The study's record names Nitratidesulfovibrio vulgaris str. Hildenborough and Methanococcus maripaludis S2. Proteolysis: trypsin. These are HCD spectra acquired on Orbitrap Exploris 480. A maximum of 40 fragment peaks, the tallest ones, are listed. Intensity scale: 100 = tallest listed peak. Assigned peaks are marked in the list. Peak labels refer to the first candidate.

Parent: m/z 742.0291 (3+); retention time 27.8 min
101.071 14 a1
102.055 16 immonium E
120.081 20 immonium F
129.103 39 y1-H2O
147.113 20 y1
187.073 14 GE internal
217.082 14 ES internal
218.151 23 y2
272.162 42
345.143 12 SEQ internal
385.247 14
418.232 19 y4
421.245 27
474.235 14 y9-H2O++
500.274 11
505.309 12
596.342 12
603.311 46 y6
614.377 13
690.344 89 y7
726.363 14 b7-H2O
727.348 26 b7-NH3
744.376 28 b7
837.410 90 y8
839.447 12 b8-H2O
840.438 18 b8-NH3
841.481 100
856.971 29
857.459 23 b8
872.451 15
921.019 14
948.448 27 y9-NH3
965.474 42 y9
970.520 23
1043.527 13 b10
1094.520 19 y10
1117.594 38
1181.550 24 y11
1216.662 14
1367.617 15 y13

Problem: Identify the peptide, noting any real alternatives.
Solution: QDKMAGLLGESEQFSGQAEAK (99%)

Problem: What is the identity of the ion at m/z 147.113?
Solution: The peak at m/z 147.113 is y1: the last residue (K), charge 1+.

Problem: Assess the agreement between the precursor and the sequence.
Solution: The expected m/z is 742.0232, making the error +8.0 ppm.